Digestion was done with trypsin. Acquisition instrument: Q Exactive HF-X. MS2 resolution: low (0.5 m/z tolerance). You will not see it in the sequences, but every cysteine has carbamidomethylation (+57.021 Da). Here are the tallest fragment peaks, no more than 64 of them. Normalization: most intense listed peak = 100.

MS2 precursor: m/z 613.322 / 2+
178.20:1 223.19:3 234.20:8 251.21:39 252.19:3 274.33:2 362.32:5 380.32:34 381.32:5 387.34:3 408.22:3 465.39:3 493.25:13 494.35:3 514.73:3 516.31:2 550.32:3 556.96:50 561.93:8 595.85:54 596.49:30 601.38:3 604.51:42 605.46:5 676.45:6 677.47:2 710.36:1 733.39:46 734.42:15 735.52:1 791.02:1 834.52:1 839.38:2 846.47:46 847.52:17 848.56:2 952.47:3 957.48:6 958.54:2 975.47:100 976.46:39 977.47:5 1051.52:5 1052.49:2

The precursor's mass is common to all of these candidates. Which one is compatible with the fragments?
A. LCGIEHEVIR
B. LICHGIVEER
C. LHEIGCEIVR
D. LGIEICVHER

C; LHEIGCEIVR. Tally of matched b and y ions: 8 for A, 4 for B, 16 for C and 2 for D.

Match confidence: near certain, 99%
Marked peaks: 975.47: y8, 556.96: y9++, 846.47: y7, 733.39: y6, 604.51: prec-H2O++, 976.46: y8 isotope, 251.21: b2, 380.32: b3, 847.52: y7 isotope, 734.42: y6 isotope, 493.25: b4, 957.48: y8-H2O, 676.45: y5, 381.32: b3 isotope, 1051.52: b9, 362.32: b3-H2O, 952.47: b8, 387.34: y3, 550.32: b5, 465.39: a4, 494.35: b4 isotope, 223.19: a2, 839.38: b7, 516.31: y4, 1052.49: b9 isotope, 677.47: y5 isotope, 710.36: b6